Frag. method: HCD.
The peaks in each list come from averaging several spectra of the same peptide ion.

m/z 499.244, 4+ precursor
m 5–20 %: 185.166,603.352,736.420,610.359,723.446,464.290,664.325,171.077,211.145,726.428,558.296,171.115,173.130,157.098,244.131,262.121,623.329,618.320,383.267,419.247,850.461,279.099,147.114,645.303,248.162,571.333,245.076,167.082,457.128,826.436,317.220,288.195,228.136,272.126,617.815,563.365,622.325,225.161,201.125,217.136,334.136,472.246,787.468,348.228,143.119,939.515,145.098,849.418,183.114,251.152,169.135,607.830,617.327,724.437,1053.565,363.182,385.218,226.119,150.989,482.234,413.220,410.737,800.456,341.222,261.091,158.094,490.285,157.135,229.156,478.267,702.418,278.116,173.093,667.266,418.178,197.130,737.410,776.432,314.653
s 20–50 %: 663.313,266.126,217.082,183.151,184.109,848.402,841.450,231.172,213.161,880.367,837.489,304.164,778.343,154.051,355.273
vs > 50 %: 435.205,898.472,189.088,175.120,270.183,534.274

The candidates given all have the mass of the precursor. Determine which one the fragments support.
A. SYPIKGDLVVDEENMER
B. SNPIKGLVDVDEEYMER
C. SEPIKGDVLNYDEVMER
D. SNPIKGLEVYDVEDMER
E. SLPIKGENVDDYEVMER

Answer: C

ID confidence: 99%
What each peak is: 158.09: y1-NH3 | 175.12: y1 | 189.09: a2 | 217.08: b2 | 272.13: int. GDV | 304.16: y2 | 418.18: y3-NH3 | 435.21: y3 | 534.27: y4 | 610.36: int. PIKGDV | 645.30: y5-H2O | 663.31: y5 | 664.33: y5 M+1 | 778.34: y6 | 826.44: b8 | 939.52: b9 | 1053.57: b10